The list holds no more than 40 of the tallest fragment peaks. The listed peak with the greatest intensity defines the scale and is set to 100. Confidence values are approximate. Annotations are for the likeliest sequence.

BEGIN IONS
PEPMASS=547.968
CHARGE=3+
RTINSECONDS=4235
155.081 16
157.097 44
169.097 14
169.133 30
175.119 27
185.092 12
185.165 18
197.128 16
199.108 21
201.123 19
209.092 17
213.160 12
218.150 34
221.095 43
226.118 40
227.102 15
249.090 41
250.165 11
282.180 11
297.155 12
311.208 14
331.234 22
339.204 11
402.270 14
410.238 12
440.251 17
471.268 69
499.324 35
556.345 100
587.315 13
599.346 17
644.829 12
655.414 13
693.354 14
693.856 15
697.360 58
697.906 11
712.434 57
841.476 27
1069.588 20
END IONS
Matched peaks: [(218.150, "y(2)"), (331.234, "y(3)"), (402.270, "y(4)"), (499.324, "y(5)"), (250.165, "y(5)²⁺"), (556.345, "y(6)"), (655.414, "y(7)"), (712.434, "y(8)"), (841.476, "y(9)"), (1069.588, "y(11)"), (599.346, "y(12)²⁺"), (249.090, "b(2)"), (201.123, "y(2)-NH3"), (185.092, "b(2)-CH4SO"), (221.095, "a(2)"), (155.081, "internal-GP"), (157.097, "internal-GV"), (169.097, "internal-PA"), (169.133, "internal-PV-CO"), (197.128, "internal-PV"), (199.108, "internal-TP"), (226.118, "internal-GPA"), (282.180, "internal-PAL"), (339.204, "internal-GPAL"), (440.251, "internal-PVKD")]
Possible sequences:
1) M[Oxidation]TPVKDIEGVGPALAK [confident]
PTMs: oxidation on M1
Share of listed intensity explained: 68%
Bonds covered: 11 of 15
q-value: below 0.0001
Protein match: Helix-hairpin-helix DNA-binding motif class 1 domain-containing protein (SPO2326, Q5LR06)
Position in protein: 1-16

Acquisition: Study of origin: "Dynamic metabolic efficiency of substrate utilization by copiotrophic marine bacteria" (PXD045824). Species listed for the study: Alteromonas macleodii and Ruegeria pomeroyi DSS-3. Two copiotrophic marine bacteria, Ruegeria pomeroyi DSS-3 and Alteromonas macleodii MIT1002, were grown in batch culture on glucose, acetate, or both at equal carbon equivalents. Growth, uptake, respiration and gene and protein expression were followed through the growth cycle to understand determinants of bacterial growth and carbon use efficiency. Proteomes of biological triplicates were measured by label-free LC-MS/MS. Peptides were generated by digestion with trypsin. What were the spectra measured on? Orbitrap Fusion.